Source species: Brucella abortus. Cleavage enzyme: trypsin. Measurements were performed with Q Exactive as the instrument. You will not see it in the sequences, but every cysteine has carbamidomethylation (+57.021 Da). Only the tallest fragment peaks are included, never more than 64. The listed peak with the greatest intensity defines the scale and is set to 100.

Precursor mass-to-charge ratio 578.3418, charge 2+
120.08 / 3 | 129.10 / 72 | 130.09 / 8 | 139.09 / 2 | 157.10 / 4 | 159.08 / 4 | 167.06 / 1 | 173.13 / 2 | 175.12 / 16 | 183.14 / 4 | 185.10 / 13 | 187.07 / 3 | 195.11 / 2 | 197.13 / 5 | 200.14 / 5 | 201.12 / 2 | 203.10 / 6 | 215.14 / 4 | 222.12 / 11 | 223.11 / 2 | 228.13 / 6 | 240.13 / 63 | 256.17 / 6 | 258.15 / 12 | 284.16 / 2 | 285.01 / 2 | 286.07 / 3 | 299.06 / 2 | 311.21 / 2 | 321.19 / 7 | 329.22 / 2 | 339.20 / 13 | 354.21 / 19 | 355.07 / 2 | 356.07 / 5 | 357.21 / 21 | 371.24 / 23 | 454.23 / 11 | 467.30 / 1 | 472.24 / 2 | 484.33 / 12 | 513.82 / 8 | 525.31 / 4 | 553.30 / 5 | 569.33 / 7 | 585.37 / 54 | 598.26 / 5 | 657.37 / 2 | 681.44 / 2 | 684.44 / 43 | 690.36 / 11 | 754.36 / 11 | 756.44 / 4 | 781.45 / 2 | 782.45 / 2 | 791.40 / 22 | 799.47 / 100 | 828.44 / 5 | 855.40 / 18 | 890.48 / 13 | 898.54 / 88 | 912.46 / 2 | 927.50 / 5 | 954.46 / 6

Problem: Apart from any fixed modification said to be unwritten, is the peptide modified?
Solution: Negative.

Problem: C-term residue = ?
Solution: Residue: arginine (R).

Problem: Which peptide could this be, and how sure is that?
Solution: EKVDVTLPVR [high, 99%]

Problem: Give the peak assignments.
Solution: 175.12 -> y1; 484.33 -> y4; 585.37 -> y5; 684.44 -> y6; 799.47 -> y7; 898.54 -> y8; 513.82 -> y9^2+; 258.15 -> b2; 357.21 -> b3; 472.24 -> b4; 354.21 -> y3-17; 467.30 -> y4-17; 781.45 -> y7-18; 782.45 -> y7-17; 240.13 -> b2-18; 339.20 -> b3-18; 454.23 -> b4-18; 553.30 -> b5-18; 329.22 -> a3; 569.33 -> precursor-18^2+; 173.13 -> int. VT-28; 197.13 -> int. PV; 201.12 -> int. VT; 215.14 -> int. TL

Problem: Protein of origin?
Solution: Phenylalanine--tRNA ligase alpha subunit (pheS, Q57AE0), residues 90 to 99.

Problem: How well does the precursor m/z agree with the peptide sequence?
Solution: A theoretical m/z of 578.3402 puts the error at +2.7 ppm.

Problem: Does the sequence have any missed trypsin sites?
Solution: missed=1; after K2.